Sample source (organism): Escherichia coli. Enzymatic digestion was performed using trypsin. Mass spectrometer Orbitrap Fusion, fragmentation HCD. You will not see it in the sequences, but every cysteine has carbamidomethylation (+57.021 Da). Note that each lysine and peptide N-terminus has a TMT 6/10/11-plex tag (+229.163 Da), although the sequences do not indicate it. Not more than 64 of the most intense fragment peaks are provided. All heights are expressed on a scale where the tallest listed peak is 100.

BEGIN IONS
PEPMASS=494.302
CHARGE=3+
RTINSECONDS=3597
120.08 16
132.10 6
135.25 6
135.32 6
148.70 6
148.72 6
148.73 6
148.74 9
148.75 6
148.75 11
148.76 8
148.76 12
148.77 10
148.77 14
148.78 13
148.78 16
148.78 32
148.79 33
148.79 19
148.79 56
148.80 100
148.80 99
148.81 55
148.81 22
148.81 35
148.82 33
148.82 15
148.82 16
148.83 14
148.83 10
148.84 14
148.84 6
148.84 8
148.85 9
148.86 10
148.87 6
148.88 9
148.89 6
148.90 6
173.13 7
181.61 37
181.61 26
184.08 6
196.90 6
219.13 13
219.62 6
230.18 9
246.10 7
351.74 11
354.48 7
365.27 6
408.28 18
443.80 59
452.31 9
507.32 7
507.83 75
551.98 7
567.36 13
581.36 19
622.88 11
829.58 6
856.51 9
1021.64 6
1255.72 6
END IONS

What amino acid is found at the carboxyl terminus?
L/I (leucine or isoleucine).

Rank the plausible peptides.
DKLAQFTSL, 99%

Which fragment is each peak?
507.83	b5^2
443.80	b4^2
581.36	b6^2
408.28	b3^2
120.08	immonium F
219.13	y2
622.88	b7-H2O^2
351.74	b2^2
132.10	y1

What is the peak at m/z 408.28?
At m/z 408.28: b3^2, corresponding to the first 3 residues (DKL), charge 2+.